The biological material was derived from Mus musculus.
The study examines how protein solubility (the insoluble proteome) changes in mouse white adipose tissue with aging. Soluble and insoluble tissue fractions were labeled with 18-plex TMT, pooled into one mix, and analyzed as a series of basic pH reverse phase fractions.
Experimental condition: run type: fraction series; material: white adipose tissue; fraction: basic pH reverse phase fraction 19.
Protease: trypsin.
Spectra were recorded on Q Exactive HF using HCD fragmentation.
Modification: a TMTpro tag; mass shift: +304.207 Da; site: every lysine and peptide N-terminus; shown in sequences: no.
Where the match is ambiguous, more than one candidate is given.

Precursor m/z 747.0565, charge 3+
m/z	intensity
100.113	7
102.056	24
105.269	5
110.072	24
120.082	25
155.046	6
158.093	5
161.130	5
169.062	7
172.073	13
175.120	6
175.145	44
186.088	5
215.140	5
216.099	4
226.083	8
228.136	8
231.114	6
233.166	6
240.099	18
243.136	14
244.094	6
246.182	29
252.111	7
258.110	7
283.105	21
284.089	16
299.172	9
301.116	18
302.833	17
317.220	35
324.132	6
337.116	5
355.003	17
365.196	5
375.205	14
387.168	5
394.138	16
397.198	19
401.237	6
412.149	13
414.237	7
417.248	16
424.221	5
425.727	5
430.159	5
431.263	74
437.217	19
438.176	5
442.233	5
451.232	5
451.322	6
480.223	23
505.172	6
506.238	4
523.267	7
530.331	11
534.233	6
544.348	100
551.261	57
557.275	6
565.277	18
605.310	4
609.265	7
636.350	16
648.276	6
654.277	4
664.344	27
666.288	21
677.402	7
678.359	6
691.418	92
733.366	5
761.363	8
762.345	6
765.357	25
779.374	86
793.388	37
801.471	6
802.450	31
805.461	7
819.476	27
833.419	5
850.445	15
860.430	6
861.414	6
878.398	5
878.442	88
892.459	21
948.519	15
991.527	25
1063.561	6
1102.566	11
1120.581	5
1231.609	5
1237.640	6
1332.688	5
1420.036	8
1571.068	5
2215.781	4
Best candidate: IAMPGSEEQAAVSIGATM[+15.9949]R
Match confidence: probable
Formula: C87[13C]7H160N24[15N]2O32S2
Theoretical neutral mass: 2238.1309 Da
Bonds covered: 5 of 18
Protein match: Putative Polycomb group protein ASXL3 (Asxl3, Q8C4A5)
Protein positions: 1375-1393
Species: Mus musculus
Observed mass: 2238.148 Da
Interpreted peaks:
102.056 imm. E
158.093 y1-NH3
175.120 y1
425.727 y8²⁺
534.233 y5-NH3
551.261 y5
664.344 y6
833.419 y8-NH3
850.445 y8
1102.566 y11-H2O
1120.581 y11
1231.609 y12-H2O